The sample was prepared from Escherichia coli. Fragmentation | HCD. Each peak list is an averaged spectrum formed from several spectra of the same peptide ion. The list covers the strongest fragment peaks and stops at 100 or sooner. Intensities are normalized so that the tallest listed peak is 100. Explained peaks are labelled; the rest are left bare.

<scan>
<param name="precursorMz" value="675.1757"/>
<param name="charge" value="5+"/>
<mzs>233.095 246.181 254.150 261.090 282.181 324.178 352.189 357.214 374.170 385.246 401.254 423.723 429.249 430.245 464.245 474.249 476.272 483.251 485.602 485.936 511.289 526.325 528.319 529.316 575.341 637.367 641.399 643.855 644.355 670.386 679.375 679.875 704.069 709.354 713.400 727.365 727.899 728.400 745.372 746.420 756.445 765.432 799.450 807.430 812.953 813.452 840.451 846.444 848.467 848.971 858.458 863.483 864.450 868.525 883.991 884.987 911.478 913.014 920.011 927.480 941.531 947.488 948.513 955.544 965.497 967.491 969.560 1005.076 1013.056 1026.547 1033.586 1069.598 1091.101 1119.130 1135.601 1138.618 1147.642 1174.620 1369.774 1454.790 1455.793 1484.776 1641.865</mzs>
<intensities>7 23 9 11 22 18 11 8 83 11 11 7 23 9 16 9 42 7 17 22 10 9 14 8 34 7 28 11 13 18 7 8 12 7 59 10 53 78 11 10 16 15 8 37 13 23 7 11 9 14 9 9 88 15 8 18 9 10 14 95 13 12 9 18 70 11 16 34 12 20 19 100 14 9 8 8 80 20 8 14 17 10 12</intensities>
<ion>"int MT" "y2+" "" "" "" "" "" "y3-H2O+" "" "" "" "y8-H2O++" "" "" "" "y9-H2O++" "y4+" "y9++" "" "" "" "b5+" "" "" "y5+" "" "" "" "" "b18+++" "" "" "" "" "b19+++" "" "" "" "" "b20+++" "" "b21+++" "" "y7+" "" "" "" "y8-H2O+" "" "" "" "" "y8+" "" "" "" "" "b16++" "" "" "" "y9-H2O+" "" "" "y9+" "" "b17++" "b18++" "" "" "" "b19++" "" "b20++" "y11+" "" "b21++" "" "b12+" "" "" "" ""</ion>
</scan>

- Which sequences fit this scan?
  IDAIIKPFKLDDVREALAEVGITGMTVTEVK
Match probability: 0.99

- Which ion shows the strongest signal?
  The peak at m/z 1069.598 is the ion b19++, which here means the first 19 residues (IDAIIKPFKLDDVREALAE), charge 2+.

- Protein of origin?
  Nitrogen regulatory protein P-II 1 (glnB, P0A9Z1), residues 4 to 34.

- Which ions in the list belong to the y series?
  y2, y4, y5, y7, y8, y9 and y11.

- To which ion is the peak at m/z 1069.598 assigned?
  The ion observed at m/z 1069.598 is b19++. It represents the first 19 residues (IDAIIKPFKLDDVREALAE), charge 2+.